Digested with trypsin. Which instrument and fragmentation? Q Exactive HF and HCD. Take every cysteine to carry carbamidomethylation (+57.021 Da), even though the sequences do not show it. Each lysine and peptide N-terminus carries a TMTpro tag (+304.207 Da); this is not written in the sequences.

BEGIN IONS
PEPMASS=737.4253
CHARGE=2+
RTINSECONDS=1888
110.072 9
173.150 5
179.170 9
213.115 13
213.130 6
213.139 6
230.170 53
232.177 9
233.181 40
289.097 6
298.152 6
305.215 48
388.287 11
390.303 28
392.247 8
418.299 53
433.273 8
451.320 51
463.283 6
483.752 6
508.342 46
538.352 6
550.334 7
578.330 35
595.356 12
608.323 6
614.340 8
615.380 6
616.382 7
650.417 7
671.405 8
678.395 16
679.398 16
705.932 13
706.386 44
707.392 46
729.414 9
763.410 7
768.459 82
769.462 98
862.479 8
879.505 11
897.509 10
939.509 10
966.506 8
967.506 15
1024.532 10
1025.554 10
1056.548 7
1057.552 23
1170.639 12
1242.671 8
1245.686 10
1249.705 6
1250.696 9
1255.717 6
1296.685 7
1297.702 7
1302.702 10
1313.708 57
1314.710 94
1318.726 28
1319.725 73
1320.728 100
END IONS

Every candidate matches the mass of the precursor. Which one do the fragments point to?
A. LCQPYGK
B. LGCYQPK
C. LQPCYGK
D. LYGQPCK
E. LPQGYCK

A fits best. Matches (b and y ions) = 9 for A, 3 for B, 6 for C, 3 for D and 3 for E.

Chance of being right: 0.99
Marked peaks: 768.459 y4, 418.299 b1, 451.320 y1, 305.215 cleaved tag, 508.342 y2, 706.386 b3, 578.330 b2, 390.303 a1, 678.395 a3, 671.405 y3, 966.506 b5, 1056.548 y6, 550.334 a2